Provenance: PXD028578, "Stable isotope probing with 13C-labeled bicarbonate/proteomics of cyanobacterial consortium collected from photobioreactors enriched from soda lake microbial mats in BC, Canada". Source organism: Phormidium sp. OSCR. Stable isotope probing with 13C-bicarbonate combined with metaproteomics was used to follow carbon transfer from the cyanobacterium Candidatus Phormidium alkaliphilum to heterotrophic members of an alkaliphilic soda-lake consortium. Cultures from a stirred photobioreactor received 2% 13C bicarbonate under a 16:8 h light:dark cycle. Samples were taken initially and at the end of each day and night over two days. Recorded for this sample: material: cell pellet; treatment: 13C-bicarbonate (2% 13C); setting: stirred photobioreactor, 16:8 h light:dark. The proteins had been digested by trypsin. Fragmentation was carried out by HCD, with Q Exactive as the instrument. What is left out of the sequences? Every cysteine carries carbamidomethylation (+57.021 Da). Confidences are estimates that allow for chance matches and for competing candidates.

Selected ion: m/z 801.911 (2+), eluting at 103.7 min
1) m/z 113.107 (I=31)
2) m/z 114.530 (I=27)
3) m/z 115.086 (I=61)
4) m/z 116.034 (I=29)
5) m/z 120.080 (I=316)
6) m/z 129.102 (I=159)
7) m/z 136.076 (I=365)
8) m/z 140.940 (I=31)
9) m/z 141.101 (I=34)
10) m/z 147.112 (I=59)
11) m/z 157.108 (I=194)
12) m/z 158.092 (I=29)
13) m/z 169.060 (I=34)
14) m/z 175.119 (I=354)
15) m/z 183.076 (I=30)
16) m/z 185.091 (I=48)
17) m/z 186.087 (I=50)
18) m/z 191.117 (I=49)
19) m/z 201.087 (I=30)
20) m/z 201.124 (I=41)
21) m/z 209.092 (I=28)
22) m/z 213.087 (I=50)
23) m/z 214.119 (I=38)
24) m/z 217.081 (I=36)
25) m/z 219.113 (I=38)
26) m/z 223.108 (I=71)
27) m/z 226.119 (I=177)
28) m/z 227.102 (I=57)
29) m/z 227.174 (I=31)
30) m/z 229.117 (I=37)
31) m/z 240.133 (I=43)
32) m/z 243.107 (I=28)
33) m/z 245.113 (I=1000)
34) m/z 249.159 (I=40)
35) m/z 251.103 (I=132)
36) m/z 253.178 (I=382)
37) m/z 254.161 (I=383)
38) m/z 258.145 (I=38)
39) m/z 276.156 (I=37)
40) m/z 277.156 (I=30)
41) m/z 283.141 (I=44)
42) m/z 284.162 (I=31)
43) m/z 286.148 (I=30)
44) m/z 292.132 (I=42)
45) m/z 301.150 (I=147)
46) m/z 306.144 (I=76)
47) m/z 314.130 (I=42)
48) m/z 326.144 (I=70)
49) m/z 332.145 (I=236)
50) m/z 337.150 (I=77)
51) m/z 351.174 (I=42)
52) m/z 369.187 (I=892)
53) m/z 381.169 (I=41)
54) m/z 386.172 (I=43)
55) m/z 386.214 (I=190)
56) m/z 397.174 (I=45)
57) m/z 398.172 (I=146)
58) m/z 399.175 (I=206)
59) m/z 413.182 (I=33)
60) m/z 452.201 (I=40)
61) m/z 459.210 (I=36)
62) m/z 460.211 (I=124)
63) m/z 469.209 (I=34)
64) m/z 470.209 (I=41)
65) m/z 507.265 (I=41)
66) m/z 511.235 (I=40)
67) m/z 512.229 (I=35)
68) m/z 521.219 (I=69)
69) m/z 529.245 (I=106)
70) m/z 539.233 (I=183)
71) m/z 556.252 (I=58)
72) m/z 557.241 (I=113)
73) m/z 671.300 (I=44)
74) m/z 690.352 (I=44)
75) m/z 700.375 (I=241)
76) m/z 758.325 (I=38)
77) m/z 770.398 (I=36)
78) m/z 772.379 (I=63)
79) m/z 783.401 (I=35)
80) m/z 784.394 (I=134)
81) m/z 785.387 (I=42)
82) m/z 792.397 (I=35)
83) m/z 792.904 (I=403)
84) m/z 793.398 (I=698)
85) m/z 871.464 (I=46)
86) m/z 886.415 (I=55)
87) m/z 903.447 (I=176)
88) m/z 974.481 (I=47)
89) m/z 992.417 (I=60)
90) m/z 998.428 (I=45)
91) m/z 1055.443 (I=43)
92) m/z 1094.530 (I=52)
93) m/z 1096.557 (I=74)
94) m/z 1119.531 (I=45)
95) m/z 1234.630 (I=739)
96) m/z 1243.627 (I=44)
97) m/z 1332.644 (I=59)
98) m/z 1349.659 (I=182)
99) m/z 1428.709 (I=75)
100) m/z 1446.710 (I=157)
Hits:
1) RPDFIAPGGNAFGQR - very strong, 99%
Modifications: none
Monoisotopic mass: 1601.8063 Da
Cleavages seen: 8 of 14
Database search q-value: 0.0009
Neutral mass: 1601.807 Da
Residues whose order the peaks leave open: F4-I5, P7-A11, G13-Q14
Peak identities: 120.08 F immonium | 157.11 y1-H2O | 158.09 y1-NH3 | 175.12 y1 | 185.09 internal-PD-CO | 186.09 internal-NA | 191.12 internal-AF-CO | 213.09 internal-PD | 219.11 internal-AF | 226.12 internal-APG | 243.11 internal-GNA | 254.16 b2 | 283.14 internal-APGG | 286.15 y2-NH3 | 326.14 internal-PGGN | 351.17 b3-H2O | 369.19 b3 | 507.27 y4 | 700.38 b6 | 792.90 precursor-H2O^2+ | 793.40 precursor-NH3^2+ | 886.42 y9-NH3 | 903.45 y9 | 974.48 y10 | 1096.56 b11 | 1234.63 y12 | 1243.63 b12 | 1332.64 y13-NH3 | 1349.66 y13 | 1428.71 b14 | 1446.71 y14